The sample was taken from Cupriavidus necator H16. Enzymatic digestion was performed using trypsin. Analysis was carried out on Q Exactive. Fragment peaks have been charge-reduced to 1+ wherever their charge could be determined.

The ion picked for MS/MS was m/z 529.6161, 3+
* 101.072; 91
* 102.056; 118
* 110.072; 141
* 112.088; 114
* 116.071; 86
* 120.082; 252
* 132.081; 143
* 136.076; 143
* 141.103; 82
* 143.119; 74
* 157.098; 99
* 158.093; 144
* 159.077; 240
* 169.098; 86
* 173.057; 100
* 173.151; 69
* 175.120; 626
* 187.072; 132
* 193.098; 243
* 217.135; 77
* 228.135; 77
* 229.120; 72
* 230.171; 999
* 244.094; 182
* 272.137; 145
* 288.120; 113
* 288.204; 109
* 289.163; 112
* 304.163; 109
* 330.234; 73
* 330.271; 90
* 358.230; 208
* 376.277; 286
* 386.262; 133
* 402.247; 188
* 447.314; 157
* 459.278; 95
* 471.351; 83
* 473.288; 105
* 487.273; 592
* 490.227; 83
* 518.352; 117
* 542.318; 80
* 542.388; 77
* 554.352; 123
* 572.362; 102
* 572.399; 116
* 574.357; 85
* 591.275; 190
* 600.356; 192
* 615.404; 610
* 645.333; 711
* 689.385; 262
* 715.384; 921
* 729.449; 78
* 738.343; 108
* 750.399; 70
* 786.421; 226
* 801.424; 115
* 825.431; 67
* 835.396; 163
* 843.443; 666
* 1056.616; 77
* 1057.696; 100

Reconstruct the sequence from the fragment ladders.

Neutral precursor mass: 1585.826 Da, from m/z 529.6161 at charge 3+.

Here is the y series, read from the C-terminus and starting from water plus a proton (19.018):
y1 175.120: +156.102 = R
y2 289.163: +114.043 = N
y3 402.247: +113.084 = L/I
y4 473.288: +71.041 = A
y6 645.333: +172.045 = a mass that would fit D + G
y 801.424: +156.091 = a mass that would fit R, or G + V
Remaining mass between the last y ion and MH+: 785.41 = an unassigned stretch

Start at 1.007 (a proton) and follow the b series from the N-terminus:
b1 358.230: +357.223 = Q with the terminal +229.16
b2 487.273: +129.043 = E
b3 600.356: +113.083 = L/I
b4 715.384: +115.028 = D
b5 786.421: +71.037 = A
b6 843.443: +57.022 = G

Across the two ladders, b 843.443 to the complement of y 645.333: 99.07 = V

Together the steps give (tmt)-QELDAGV[172.045]ALNR, with each open stretch written as its mass. L is written for L/I.

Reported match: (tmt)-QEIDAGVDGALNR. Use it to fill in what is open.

- DG: calculated 172.048, observed 172.045
Total: 1585.826 Da calculated, 1585.826 Da from the precursor.

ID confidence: very high
Fragment ions: 101.07 is imm(Q) | 102.06 is imm(E) | 112.09 is imm(R-NH3) | 157.10 is GV internal | 158.09 is y1-NH3+ | 159.08 is DA-CO internal | 173.06 is DG internal | 175.12 is y1+ | 187.07 is DA internal | 228.14 is LN internal | 229.12 is ID internal | 230.17 is cleaved tag | 244.09 is DAG internal | 272.14 is y2-NH3+ | 289.16 is y2+ | 330.23 is a1+ | 358.23 is b1+ | 402.25 is y3+ | 459.28 is a2+ | 473.29 is y4+ | 487.27 is b2+ | 572.36 is a3+ | 600.36 is b3+ | 645.33 is y6+ | 715.38 is b4+ | 786.42 is b5+ | 801.42 is y8+ | 825.43 is b6-H2O+ | 843.44 is b6+